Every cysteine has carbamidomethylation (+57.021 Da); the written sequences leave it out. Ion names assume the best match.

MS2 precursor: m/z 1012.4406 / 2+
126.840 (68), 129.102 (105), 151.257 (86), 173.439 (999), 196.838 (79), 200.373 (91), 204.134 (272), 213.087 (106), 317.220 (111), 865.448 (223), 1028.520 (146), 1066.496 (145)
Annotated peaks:
m/z 204.134: y2
m/z 865.448: y8
m/z 1028.520: y9
m/z 317.220: y3
m/z 213.087: b2-H2O
m/z 129.102: y1-H2O
Top candidate: (+42.01)-TSSQFDCQYCTSSLIGK
Confidence in the match: 90%
Chemical formula: C84H130N22O32S2
Share of listed intensity explained: 40%
Bond coverage: 4 of 16
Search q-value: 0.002
Residues whose order the peaks leave open: T1-Q8, C10-L14, G16-K17

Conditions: Source species: Mus musculus. Sample details: material: testis lysate; treatment: SLX/SLXL1 antibody immunoprecipitation. Protease: trypsin. Acquired with HCD fragmentation.